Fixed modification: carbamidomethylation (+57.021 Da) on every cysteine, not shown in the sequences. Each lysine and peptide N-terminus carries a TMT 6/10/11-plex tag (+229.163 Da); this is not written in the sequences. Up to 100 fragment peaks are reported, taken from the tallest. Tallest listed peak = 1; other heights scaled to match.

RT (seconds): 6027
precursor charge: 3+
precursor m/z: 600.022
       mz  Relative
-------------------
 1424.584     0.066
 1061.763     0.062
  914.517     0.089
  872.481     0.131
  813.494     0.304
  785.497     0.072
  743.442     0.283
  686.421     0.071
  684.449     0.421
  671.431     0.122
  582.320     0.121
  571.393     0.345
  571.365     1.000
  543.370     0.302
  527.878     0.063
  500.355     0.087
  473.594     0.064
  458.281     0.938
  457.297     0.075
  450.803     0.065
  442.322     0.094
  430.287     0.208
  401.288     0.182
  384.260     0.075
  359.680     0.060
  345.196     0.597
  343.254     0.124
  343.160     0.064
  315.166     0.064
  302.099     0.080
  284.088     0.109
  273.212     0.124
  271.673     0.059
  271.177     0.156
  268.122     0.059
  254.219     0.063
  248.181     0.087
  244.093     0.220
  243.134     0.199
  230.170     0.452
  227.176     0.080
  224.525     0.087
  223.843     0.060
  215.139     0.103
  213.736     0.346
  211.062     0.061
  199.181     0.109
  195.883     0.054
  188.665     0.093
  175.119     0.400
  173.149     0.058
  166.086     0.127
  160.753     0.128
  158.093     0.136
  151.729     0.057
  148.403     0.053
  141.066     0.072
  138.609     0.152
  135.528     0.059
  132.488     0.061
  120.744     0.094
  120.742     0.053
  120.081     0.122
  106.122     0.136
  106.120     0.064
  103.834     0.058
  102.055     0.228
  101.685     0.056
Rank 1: DLILELEGDAVLLR (99%)
Mods: only the fixed ones
Formula: C78[13C]4H141N18[15N]O25
Bond coverage: 12 of 13
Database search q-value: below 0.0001
Species: Drosophila melanogaster
Neutral mass: 1797.044 Da
Order taken from the database: none
Assigned peaks: {"571.365": "b3", "458.281": "b2", "345.196": "b1", "230.170": "tag ion", "684.449": "b4", "175.119": "y1", "571.393": "y5", "813.494": "b5", "543.370": "a3", "743.442": "y7", "102.055": "immonium E", "244.093": "int(GDA)", "430.287": "a2", "243.134": "int(LE)", "401.288": "y3", "271.177": "y2-NH3", "158.093": "y1-NH3", "872.481": "y8", "284.088": "int(EGD-H2O)", "199.181": "int(LI-CO)", "215.139": "int(LE-CO)", "500.355": "y4", "302.099": "int(EGD)", "227.176": "int(LI)", "384.260": "y3-NH3", "785.497": "a5", "686.421": "y6", "343.160": "int(GDAV)"}

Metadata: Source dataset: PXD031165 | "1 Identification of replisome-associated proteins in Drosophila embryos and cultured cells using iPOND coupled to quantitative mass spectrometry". The specimen is from Drosophila melanogaster. Experimental condition: material: whole embryos; time: 3-5 h after egg laying (post-MZT); extract: iPOND streptavidin pull-down of EdU-labelled nascent chromatin; multiplexed conditions: EdU pulse and thymidine chase replicates. The sample was digested using trypsin. Fragmentation = HCD.